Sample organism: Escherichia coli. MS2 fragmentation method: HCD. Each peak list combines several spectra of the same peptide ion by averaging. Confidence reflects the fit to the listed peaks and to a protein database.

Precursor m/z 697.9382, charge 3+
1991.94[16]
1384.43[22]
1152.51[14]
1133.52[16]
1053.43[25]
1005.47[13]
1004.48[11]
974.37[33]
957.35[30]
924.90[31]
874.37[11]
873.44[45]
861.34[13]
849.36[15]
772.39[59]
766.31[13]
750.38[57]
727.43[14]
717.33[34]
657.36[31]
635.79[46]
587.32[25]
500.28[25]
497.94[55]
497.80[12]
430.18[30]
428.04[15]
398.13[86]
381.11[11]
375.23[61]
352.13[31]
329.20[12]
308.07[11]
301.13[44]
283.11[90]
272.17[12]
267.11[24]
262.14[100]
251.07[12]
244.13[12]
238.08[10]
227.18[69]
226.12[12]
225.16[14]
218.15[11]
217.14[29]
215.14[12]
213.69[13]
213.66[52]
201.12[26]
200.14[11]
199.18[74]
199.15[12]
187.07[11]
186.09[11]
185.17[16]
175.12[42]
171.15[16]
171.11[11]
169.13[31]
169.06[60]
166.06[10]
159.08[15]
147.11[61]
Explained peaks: 147.11 -> y1, 169.06 -> b2, 244.13 -> y2-H2O, 262.14 -> y2, 283.11 -> b3, 375.23 -> y3, 381.11 -> b4-NH3, 398.13 -> b4, 657.36 -> y6-H2O, 772.39 -> y7-H2O, 873.44 -> y8-H2O
Possible identities:
1. E[Glu->pyro-Glu]GNDFYH[Phospho]EM[Oxidation]TDSNVIDK | fairly confident
Theoretical neutral mass: 2090.7929 Da
Intensity explained: 33%
Cleavages seen: 6 of 16
From protein: ATP synthase subunit beta (atpD, P0ABB4)
Position in protein: 186-202
Residues whose order the peaks leave open: E1-G2, F5-V14